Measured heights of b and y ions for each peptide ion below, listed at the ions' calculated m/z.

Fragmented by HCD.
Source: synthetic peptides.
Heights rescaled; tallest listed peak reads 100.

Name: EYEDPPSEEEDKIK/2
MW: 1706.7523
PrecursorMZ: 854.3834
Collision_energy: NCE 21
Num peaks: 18
147.113 2 y1
260.197 2 y2
293.113 5 b2
388.292 2 y3
422.156 3 b3
537.183 29 b4
586.296 100 y10^2
632.361 1 y5
634.235 1 b5
643.809 6 y11^2
708.330 8 y12^2
761.404 2 y6
789.862 3 y13^2
1074.531 5 y9
1171.584 43 y10
1286.611 4 y11
1415.654 2 y12
1561.654 1 b13

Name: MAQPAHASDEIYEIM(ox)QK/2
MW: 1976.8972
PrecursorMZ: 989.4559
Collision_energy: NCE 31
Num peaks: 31
147.113 1 y1
203.085 3 b2
275.171 10 y2
331.143 23 b3
422.207 30 y3
499.233 7 b5
535.291 15 y4
636.292 19 b6
657.793 2 b12^2
664.333 8 y5
707.329 16 b7
722.314 12 b13^2
740.343 24 y12^2
824.388 100 y14^2
827.397 14 y6
888.417 5 y15^2
909.388 7 b9
923.936 7 y16^2
940.481 3 y7
1038.431 9 b10
1069.523 9 y8
1151.515 20 b11
1184.550 3 y9
1271.582 19 y10
1314.578 14 b12
1342.620 23 y11
1443.621 21 b13
1479.678 14 y12
1550.716 2 y13
1556.705 15 b14
1647.768 16 y14

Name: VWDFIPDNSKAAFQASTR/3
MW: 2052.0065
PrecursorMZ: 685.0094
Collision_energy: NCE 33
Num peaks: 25
175.119 10 y1
276.167 2 y2
286.155 24 b2
363.199 5 y3
401.182 27 b3
434.236 8 y4
490.270 2 y9^2
533.786 3 y10^2
548.250 5 b4
562.294 8 y5
590.807 11 y11^2
648.321 8 y12^2
661.334 2 b5
696.847 100 y13^2
709.363 16 y6
753.389 14 y14^2
780.400 29 y7
826.923 4 y15^2
851.437 44 y8
884.437 11 y16^2
979.532 12 y9
1066.564 10 y10
1180.607 8 y11
1295.634 5 y12
1392.687 36 y13

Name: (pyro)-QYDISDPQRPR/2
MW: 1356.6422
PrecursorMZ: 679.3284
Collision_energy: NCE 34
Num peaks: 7
175.119 2 y1
272.172 5 y2
275.103 1 b2
327.196 100 y5^2
390.130 3 b3
484.767 9 y8^2
653.384 3 y5

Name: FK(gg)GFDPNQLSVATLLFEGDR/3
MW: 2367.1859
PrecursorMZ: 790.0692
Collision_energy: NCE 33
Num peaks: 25
175.119 37 y1
347.167 38 y3
390.214 24 b2
447.235 7 b3
460.717 21 b7^2
476.210 29 y4
524.746 29 b8^2
581.288 21 b9^2
594.303 12 b4
623.278 88 y5
624.804 7 b10^2
709.330 72 b5
736.362 96 y6
760.381 5 b13^2
806.383 6 b6
849.446 42 y7
920.426 26 b7
950.494 86 y8
1021.531 100 y9
1048.485 26 b8
1120.600 30 y10
1161.569 14 b9
1207.632 81 y11
1248.601 6 b10
1320.716 16 y12

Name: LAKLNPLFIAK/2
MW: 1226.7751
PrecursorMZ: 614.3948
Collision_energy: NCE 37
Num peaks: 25
147.113 50 y1
185.128 26 b2
218.150 78 y2
296.197 4 y5^2
313.223 22 b3
319.205 10 b6^2
331.234 40 y3
344.723 2 y6^2
375.747 6 b7^2
426.307 51 b4
478.302 45 y4
522.334 32 y9^2
540.350 31 b5
541.342 6 b10^2
557.853 8 y10^2
591.386 10 y5
637.403 7 b6
688.439 100 y6
750.487 16 b7
802.482 62 y7
897.556 29 b8
915.566 58 y8
1010.640 2 b9
1043.661 15 y9
1114.698 6 y10

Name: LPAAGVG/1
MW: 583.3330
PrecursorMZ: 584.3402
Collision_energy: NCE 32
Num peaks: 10
175.108 11 y2
211.144 70 b2
232.129 7 y3
282.181 97 b3
303.166 16 y4
353.218 51 b4
374.203 4 y5
410.240 57 b5
471.256 100 y6
509.308 51 b6

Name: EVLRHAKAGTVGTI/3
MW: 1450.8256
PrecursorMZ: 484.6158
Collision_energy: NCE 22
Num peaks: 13
132.102 46 y1
229.118 2 b2
233.150 17 y2
290.171 4 y3
417.751 2 b7^2
498.303 1 b4
532.304 4 b10^2
581.838 25 b11^2
610.349 40 b12^2
612.365 6 y12^2
635.362 2 b5
660.873 100 b13^2
706.399 3 b6

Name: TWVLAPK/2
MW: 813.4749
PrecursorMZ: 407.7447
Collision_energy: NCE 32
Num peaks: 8
147.113 10 y1
244.166 100 y2
288.134 31 b2
315.203 27 y3
387.203 3 b3
428.287 16 y4
527.355 43 y5
713.434 7 y6

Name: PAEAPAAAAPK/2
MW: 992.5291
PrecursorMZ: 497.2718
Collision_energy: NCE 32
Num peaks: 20
147.113 11 y1
169.097 100 b2
244.166 78 y2
298.140 86 b3
313.187 10 y7^2
315.203 26 y3
348.706 1 y8^2
369.177 45 b4
386.240 12 y4
457.277 9 y5
466.230 6 b5
528.314 6 y6
537.267 7 b6
608.304 9 b7
625.367 92 y7
679.341 9 b8
696.404 40 y8
750.378 5 b9
825.446 51 y9
896.484 53 y10

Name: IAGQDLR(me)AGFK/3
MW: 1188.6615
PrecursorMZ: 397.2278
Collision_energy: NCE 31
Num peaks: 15
147.113 33 y1
185.128 16 b2
294.181 9 y2
351.203 6 y3
353.224 32 y6^2
410.737 8 y7^2
422.240 12 y4
474.767 17 y8^2
503.277 85 y9^2
538.796 100 y10^2
592.357 14 y5
705.441 33 y6
820.468 63 y7
948.526 9 y8
1005.548 7 y9

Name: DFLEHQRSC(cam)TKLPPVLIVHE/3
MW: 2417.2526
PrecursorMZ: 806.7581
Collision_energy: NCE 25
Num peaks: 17
148.060 6 y1
263.103 6 b2
285.119 50 y2
376.187 3 b3
384.188 12 y3
452.269 44 y8^2
497.272 3 y4
701.830 56 b11^2
758.372 100 b12^2
888.993 6 y15^2
903.530 62 y8
957.523 9 y16^2
961.501 9 b16^2
1016.614 6 y9
1018.043 22 b17^2
1022.044 3 y17^2
1067.578 50 b18^2

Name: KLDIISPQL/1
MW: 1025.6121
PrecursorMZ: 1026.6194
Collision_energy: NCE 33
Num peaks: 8
357.213 100 y3
444.245 34 y4
470.297 43 b4
557.329 31 y5
583.381 32 b5
670.413 56 y6
767.466 12 b7
895.525 13 b8